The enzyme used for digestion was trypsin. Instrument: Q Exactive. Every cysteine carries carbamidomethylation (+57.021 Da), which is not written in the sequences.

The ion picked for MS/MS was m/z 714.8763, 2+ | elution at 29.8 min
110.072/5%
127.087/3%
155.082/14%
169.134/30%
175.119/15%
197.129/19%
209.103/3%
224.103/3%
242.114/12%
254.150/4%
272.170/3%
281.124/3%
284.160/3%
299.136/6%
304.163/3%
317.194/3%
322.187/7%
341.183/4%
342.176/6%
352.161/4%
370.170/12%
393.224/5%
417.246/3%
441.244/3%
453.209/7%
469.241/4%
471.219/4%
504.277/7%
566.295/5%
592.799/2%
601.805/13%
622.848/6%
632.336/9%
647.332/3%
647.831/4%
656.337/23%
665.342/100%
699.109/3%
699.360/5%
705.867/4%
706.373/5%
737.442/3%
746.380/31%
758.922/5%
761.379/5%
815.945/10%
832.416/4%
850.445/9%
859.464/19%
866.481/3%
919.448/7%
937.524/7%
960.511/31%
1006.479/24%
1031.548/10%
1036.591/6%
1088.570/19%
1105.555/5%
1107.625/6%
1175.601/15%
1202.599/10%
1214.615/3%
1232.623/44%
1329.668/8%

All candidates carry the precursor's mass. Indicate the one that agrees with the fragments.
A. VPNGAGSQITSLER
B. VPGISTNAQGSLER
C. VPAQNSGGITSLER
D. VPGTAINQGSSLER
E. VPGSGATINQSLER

(E)
The matched b and y ions number 8 for A, 10 for B, 8 for C, 10 for D and 18 for E.

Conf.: firm
Ions assigned: 175.12 y(1) +R; 304.16 y(2) +E; 417.25 y(3) +L; 504.28 y(4) +S; 632.34 y(5) +Q; 746.38 y(6) +N; 859.46 y(7) +I; 960.51 y(8) +T; 1031.55 y(9) +A; 1088.57 y(10) +G; 1175.60 y(11) +S; 1232.62 y(12) +G; 1329.67 y(13) +P; 665.34 y(13)++; 197.13 b(2) +VP; 254.15 b(3) +G; 341.18 b(4) +S; 469.24 b(6) +GA; 1214.62 y(12)-H2O; 656.34 y(13)-H2O++; 169.13 a(2); 441.24 a(6); 705.87 precursor-H2O++; 127.09 internal PG-CO; 155.08 internal PG; 224.10 internal PGS-H2O; 242.11 internal PGS; 299.14 internal PGSG; 370.17 internal PGSGA; 471.22 internal PGSGAT; 706.37 precursor-H2O++ 13C